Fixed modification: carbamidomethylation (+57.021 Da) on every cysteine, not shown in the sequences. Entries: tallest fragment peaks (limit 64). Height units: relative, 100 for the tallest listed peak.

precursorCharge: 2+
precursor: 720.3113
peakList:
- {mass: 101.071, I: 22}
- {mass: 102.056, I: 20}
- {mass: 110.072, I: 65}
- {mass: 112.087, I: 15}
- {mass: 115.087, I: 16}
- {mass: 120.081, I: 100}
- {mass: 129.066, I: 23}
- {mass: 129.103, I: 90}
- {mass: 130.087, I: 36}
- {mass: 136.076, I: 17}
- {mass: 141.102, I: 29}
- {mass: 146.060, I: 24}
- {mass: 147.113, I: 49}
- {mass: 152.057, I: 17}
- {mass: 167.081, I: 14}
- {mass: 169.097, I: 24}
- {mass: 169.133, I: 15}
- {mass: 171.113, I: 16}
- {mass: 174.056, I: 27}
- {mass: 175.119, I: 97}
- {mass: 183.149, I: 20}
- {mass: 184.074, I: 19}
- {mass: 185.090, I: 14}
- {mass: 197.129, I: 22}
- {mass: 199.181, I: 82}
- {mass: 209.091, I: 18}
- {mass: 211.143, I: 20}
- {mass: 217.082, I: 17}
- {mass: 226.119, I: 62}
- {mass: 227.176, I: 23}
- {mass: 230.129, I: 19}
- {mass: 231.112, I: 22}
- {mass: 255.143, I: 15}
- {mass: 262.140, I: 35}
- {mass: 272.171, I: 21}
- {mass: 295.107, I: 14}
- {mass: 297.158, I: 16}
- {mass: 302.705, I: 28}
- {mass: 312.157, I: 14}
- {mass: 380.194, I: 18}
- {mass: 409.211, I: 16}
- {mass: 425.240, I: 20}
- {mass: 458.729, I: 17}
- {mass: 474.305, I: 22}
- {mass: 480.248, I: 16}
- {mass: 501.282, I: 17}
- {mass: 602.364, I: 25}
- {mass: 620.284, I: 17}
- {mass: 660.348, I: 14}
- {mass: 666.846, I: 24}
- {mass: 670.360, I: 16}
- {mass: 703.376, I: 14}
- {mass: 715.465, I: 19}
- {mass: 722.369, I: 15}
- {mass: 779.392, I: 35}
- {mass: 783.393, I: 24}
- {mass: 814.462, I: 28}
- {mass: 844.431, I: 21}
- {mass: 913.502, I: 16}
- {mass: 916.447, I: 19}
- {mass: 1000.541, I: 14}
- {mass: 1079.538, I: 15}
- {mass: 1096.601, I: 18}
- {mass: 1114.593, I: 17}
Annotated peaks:
ion	m/z
y1	147.113
y2	262.140
y3	409.211
y4	480.248
y6	722.369
y7	779.392
y8	916.447
y8++	458.729
y1-H2O	129.103
y1-NH3	130.087
b6-H3PO4	620.284
a1	102.056
H immonium	110.072
F immonium	120.081
Putative peptide: ENS(ph)LHGLEAFDK (prob. 0.99)
Calculated mass: 1438.6130 Da; Precursor error: -3.4 ppm; Cleavages seen: 7 of 11; Neutral mass: 1438.608 Da

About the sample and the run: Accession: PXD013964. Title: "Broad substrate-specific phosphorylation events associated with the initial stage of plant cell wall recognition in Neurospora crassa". Taxonomy: Neurospora crassa. Recorded for this sample: strain: FGSC 2489; genotype: wild type; medium: Vogel's salts, pre-grown on 2% sucrose; treatment: glucomannodextrins; dose: 2 mM; time: 2 minute; extract: IMAC phosphopeptide enrichment. The instrument in this experiment was Q Exactive.